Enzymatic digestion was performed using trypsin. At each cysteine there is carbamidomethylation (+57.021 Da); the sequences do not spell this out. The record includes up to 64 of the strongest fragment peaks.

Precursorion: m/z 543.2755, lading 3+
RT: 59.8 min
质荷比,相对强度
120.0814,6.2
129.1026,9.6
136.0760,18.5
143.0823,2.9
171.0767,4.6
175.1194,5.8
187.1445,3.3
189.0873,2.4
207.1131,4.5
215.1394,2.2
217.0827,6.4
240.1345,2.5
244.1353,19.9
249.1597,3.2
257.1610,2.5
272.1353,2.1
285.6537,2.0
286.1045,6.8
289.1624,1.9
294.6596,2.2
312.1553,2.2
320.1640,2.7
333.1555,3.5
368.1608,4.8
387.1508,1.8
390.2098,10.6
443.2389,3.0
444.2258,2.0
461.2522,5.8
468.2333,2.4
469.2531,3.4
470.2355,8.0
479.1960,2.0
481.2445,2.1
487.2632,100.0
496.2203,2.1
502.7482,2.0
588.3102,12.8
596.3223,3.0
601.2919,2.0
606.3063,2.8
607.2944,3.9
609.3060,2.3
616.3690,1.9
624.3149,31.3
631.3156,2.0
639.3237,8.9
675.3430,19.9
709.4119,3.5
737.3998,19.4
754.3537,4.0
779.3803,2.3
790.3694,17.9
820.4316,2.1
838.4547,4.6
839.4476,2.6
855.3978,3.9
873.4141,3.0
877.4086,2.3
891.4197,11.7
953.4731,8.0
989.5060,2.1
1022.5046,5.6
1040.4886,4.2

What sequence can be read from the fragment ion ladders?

The precursor at m/z 543.2755 with charge 3+ has a neutral mass of 1626.805 Da.

y ladder (C-terminus first), start = water + proton (19.018):
y1 175.1194: +156.1016 = R
y2 289.1624: +114.0430 = N
y3 390.2098: +101.0474 = T
y4 487.2632: +97.0534 = P
y5 588.3102: +101.0470 = T
y6 675.3430: +87.0328 = S
y7 790.3694: +115.0264 = D
y8 891.4197: +101.0503 = T
The whole peptide (MH+) lies 736.39 above the last y ion, matching an open gap

b ladder from the N-terminus, baseline proton = 1.007:
b2 257.1610: +256.1537 = a mass that would fit K + Q
b4 461.2522: +204.0912 = a mass that would fit F + G
b5 624.3149: +163.0627 = Y
b6 737.3998: +113.0849 = L/I
b7 838.4547: +101.0549 = T
b8 953.4731: +115.0184 = D

Putting the steps together: <gap 256.1537><gap 204.0912>YLTDSTPTNR. This is not a full sequence. Read L as L or I.

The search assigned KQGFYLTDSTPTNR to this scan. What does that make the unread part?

256.1537 = KQ (calculated 256.154)
204.0912 = GF (calculated 204.090)
Whole peptide: calculated 1626.800 Da, measured 1626.805.

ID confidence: confident, 99%
Fragment assignments: 120.0814 is imm. F; 136.0760 is imm. Y; 171.0767 is int(ST-18); 175.1194 is y1; 187.1445 is int(LT-28); 189.0873 is int(ST); 215.1394 is int(LT); 217.0827 is int(TD); 240.1345 is b2-17; 244.1353 is y4(2+); 257.1610 is b2; 272.1353 is y2-17; 285.6537 is y5-18(2+); 289.1624 is y2; 294.6596 is y5(2+); 333.1555 is int(QGF); 368.1608 is int(GFY); 390.2098 is y3; 443.2389 is b4-18; 444.2258 is b4-17; 461.2522 is b4; 468.2333 is b8-18(2+); 469.2531 is y4-18; 470.2355 is y4-17; 481.2445 is int(GFYL); 487.2632 is y4; 496.2203 is int(QGFY); 588.3102 is y5; 596.3223 is a5; 606.3063 is b5-18; 607.2944 is b5-17; 624.3149 is b5; 675.3430 is y6; 737.3998 is b6; 790.3694 is y7; 820.4316 is b7-18; 838.4547 is b7; 873.4141 is y8-18; 891.4197 is y8; 953.4731 is b8; 1022.5046 is b9-18